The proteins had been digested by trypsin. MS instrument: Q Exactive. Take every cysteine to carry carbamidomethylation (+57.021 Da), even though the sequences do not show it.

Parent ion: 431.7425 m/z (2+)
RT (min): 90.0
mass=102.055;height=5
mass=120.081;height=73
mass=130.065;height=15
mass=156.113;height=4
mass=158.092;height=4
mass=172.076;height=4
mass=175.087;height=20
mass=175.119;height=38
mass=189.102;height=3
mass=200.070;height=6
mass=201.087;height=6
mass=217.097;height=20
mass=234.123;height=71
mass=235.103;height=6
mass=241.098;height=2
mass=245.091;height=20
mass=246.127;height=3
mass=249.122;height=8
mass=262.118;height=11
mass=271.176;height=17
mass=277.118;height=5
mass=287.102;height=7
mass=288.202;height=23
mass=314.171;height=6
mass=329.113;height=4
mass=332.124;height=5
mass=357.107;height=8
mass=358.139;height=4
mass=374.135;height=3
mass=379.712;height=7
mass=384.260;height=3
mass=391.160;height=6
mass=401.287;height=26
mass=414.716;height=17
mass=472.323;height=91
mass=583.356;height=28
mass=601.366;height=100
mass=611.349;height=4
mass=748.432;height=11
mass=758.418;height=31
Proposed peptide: NFEAILR (99%)
PTMs: none | Calculated monoisotopic mass: 861.4709 Da | Bond coverage: 6 of 6 | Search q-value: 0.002 | Neutral mass: 861.470 Da | Residues the ladder does not order: none
Fragment ions: y1 at 175.119, y2 at 288.202, y3 at 401.287, y4 at 472.323, y5 at 601.366, y6 at 748.432, b2 at 262.118, b3 at 391.160, y1-NH3 at 158.092, y2-NH3 at 271.176, y3-NH3 at 384.260, y5-H2O at 583.356, b2-NH3 at 245.091, b3-NH3 at 374.135, a2 at 234.123, int(EA) at 201.087, int(FE-CO) at 249.122, int(FE) at 277.118, int(EAI) at 314.171, imm E at 102.055, imm F at 120.081